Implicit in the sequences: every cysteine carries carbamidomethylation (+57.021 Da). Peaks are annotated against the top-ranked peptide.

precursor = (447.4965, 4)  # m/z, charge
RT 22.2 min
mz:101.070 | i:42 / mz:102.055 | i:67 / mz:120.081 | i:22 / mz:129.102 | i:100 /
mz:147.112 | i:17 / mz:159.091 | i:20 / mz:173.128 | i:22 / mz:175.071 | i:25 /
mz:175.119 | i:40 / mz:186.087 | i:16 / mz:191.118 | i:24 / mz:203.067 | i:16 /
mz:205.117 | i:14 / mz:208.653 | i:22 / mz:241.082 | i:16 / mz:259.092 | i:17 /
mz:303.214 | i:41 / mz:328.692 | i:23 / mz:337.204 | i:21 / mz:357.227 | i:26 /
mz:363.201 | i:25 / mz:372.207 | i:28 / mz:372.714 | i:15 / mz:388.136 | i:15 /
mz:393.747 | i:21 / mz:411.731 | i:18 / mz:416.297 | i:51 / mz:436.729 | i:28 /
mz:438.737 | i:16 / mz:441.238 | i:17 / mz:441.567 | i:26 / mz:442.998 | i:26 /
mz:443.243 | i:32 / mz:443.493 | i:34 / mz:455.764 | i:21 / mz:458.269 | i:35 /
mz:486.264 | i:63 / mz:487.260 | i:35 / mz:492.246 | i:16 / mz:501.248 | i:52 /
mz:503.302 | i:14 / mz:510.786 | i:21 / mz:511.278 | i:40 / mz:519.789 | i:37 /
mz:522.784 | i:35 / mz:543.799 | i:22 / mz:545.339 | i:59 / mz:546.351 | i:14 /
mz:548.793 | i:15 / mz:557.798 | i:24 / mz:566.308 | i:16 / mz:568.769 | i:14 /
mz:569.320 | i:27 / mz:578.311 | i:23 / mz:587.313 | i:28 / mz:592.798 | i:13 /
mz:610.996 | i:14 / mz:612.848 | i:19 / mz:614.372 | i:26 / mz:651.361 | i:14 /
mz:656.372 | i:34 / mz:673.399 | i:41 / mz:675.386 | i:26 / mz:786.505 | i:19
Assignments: 175.119 -> y(1) | 303.214 -> y(2) | 416.297 -> y(3) | 208.653 -> y(3) 2+ | 545.339 -> y(4) | 673.399 -> y(5) | 337.204 -> y(5) 2+ | 393.747 -> y(6) 2+ | 458.269 -> y(7) 2+ | 522.784 -> y(8) 2+ | 587.313 -> y(9) 2+ | 651.361 -> y(10) 2+ | 357.227 -> b(3) | 486.264 -> b(4) | 614.372 -> b(5) | 372.207 -> b(6) 2+ | 436.729 -> b(7) 2+ | 501.248 -> b(8) 2+ | 557.798 -> b(9) 2+ | 656.372 -> y(5)-NH3 | 328.692 -> y(5)-NH3 2+ | 578.311 -> y(9)-H2O 2+ | 363.201 -> b(6)-H2O 2+ | 492.246 -> b(8)-H2O 2+ | 548.793 -> b(9)-H2O 2+ | 442.998 -> prec-H2O 4+ | 443.243 -> prec-NH3 4+ | 241.082 -> internal-EE-H2O | 259.092 -> internal-EE | 388.136 -> internal-EEE | 101.070 -> imm(Q) | 102.055 -> imm(E) | 443.493 -> prec-NH3 4+ 13C
Best hit: RLSEKEEEIQELKR
Assignment confidence: 0.99
Could also be: -
Modifications: none; Monoisotopic mass: 1785.9585 Da; Precursor mass error: -0.9 ppm; Intensity explained: 59%; Protein: cGMP-dependent protein kinase 1 (PRKG1, Q13976); Protein positions: 25-38; Organism: Homo sapiens; Measured neutral mass: 1785.957 Da; Order not fixed by the main ion series: R1-S3

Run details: Taxon: Homo sapiens. The enzyme used for digestion was trypsin. Peptides were fragmented with HCD.